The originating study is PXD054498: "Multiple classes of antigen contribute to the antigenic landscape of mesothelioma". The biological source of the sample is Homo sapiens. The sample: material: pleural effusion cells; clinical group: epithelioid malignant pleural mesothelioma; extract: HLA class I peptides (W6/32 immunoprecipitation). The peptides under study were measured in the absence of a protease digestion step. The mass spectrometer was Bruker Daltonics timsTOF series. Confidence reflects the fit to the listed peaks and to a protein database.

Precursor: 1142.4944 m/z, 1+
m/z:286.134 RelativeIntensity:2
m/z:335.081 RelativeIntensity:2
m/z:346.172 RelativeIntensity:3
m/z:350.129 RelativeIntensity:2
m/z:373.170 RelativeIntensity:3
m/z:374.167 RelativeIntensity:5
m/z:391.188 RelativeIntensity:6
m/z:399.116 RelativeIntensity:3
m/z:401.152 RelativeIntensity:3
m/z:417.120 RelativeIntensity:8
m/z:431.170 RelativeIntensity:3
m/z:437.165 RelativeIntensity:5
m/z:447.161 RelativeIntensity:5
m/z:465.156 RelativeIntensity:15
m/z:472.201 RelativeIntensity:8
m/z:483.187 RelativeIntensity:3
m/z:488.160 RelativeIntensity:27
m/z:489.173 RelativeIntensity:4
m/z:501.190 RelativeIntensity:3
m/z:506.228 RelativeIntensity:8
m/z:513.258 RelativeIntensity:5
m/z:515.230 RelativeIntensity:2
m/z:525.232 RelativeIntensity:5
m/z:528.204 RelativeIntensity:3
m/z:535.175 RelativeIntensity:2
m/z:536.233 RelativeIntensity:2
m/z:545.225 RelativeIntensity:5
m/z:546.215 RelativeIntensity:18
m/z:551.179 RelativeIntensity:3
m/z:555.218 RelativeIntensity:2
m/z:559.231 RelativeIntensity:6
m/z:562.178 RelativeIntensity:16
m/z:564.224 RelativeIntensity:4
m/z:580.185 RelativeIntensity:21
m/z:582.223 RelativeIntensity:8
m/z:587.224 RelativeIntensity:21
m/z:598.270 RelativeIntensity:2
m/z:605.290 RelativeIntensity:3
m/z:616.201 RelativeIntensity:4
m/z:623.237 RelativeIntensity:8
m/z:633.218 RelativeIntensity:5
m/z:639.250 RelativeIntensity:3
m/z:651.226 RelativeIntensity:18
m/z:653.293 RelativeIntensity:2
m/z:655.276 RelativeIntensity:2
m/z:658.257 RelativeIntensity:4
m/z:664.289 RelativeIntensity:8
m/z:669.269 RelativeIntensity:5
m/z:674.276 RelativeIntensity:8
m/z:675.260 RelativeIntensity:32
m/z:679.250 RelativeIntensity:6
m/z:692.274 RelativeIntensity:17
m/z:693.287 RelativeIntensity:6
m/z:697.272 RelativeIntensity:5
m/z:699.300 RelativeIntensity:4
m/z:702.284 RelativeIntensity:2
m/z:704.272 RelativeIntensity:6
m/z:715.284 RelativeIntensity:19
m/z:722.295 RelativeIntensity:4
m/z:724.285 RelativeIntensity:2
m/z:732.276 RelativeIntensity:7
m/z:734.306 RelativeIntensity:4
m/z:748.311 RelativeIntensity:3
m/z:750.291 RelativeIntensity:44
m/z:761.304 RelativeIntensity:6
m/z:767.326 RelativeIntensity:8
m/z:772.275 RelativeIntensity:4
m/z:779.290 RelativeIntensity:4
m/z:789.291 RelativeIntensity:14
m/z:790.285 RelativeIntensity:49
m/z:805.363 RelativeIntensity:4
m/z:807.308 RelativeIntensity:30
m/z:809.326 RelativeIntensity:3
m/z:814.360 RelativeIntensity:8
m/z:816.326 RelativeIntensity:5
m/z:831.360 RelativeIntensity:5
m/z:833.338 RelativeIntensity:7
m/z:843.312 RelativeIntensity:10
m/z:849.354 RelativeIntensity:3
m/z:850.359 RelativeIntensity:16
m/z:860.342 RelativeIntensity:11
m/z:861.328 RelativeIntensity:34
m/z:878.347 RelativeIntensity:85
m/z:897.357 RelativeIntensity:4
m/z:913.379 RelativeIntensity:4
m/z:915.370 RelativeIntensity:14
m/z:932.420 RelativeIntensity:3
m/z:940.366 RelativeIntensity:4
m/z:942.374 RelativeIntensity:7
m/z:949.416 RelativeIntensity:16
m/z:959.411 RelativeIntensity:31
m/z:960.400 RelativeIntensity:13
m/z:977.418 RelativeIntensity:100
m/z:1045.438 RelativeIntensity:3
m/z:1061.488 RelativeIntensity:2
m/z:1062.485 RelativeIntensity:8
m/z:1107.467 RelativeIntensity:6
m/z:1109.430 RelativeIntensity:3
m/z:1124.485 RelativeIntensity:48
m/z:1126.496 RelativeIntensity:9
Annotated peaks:
y8 915.370
b3 +QVY 391.188
b4 +D 506.228
b6 +GE 692.274
b7 +D 807.308
b8 +A 878.347
b9 +V 977.418
y7-H2O 734.306
y8-H2O 897.357
b5-H2O 545.225
b5-NH3 546.215
b6-H2O 674.276
b6-NH3 675.260
b7-H2O 789.291
b7-NH3 790.285
b8-H2O 860.342
b8-NH3 861.328
b9-H2O 959.411
b9-NH3 960.400
a6 664.289
a8 850.359
a9 949.416
precursor-H2O 1124.485
DAV internal 286.134
DGED internal 417.120
YDGE internal 465.156
b6+i 693.287
Peptide candidates:
  QVYDGEDAVF [0.99]
PTMs: none
Chemical formula: C51H71N11O19
Theoretical neutral mass: 1141.4928 Da
Mass error: -4.9 ppm
Share of listed intensity explained: 57%
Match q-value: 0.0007
Source protein: Obscurin-like protein 1 (OBSL1, O75147)
Position in protein: 626-635
Precursor neutral mass: 1141.487 Da
Order taken from the database: Q1-V2, G5-E6